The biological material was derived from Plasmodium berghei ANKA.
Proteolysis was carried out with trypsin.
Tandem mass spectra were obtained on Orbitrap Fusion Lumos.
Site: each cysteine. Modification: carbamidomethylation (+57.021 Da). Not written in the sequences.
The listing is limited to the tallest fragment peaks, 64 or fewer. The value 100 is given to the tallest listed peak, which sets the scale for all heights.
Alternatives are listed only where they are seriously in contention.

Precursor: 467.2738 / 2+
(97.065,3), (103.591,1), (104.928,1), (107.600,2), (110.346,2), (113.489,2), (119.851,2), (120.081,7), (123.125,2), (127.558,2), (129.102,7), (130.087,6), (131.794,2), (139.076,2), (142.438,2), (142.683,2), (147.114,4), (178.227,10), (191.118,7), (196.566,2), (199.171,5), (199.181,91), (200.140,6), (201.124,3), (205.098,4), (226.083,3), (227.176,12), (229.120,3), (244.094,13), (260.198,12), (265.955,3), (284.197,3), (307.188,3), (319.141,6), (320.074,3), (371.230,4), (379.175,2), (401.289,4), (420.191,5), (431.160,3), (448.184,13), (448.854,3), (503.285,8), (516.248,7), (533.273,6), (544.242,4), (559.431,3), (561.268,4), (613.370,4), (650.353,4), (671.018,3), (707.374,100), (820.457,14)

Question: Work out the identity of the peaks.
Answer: {"y1 +K": 147.114, "y2 +L": 260.198, "y4 +NE": 503.285, "y5 +F": 650.353, "y6 +G": 707.374, "y7 +I": 820.457, "b2 +LI": 227.176, "b3 +G": 284.197, "y1-H2O": 129.102, "y1-NH3": 130.087, "y3-H2O": 371.230, "a2": 199.181, "int. GF": 205.098, "int. NE-H2O": 226.083, "int. NE": 244.094, "int. GFN": 319.141, "int. GFNE": 448.184, "imm F": 120.081}

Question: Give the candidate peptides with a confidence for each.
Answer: LIGFNELK
Confidence in the match: confident